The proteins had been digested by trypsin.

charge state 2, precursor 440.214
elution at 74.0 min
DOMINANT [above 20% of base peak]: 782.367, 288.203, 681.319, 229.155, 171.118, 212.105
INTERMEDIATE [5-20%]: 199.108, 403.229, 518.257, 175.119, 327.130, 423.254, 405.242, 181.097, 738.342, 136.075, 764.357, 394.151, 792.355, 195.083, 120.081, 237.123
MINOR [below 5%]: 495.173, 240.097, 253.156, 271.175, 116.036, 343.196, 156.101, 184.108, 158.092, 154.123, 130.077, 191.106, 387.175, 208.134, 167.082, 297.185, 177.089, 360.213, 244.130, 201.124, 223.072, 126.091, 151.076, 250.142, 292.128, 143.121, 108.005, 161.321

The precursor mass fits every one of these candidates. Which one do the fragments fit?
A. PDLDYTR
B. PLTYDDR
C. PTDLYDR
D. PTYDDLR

PTYDDLR, candidate D. Series b and y, matched ions: 2 for A, 2 for B, 4 for C and 7 for D.

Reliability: almost certain, 99%
Peaks accounted for:
m/z 175.119: y(1)
m/z 288.203: y(2)
m/z 403.229: y(3)
m/z 518.257: y(4)
m/z 681.319: y(5)
m/z 782.367: y(6)
m/z 199.108: b(2)
m/z 158.092: y(1)-NH3
m/z 271.175: y(2)-NH3
m/z 764.357: y(6)-H2O
m/z 181.097: b(2)-H2O
m/z 495.173: int. TYDD
m/z 136.075: imm(Y)